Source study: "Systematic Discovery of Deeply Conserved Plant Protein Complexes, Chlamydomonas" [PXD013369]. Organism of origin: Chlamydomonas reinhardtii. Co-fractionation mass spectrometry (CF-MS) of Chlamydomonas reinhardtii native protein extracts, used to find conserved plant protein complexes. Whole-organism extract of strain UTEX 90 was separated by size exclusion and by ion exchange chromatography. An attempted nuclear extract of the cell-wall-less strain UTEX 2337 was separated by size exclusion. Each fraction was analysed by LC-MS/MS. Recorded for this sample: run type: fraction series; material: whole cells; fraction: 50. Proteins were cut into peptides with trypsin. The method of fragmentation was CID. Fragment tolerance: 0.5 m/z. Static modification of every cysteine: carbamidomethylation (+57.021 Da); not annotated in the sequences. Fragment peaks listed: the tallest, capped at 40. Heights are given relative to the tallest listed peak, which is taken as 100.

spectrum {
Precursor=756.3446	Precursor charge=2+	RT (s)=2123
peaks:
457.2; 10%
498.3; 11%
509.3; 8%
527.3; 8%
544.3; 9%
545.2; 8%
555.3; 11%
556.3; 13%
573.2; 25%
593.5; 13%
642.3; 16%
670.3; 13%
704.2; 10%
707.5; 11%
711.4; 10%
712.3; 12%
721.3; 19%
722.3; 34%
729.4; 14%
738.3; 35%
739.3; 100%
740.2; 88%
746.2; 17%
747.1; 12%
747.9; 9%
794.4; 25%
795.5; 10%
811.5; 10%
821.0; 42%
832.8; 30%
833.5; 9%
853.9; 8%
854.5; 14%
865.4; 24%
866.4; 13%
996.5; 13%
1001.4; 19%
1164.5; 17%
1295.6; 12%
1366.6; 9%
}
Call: EGEEAMASYQQLR, strong
PTMs: none; Theoretical neutral mass: 1510.6722 Da; Precursor error: +1.6 ppm; Share of listed intensity explained: 16%; Backbone bonds with an ion: 5 of 12; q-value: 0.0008; Protein: Uncharacterized protein (CHLRE_06g289950v5, A0A2K3DQ74); Residues: 645-657
Assignments:
- b5-18, 498.3
- y4-17, 527.3
- y4, 544.3
- y5, 707.5
- y6, 794.4
- y6 13C, 795.5
- y7, 865.4
- y7 13C, 866.4
- y8, 996.5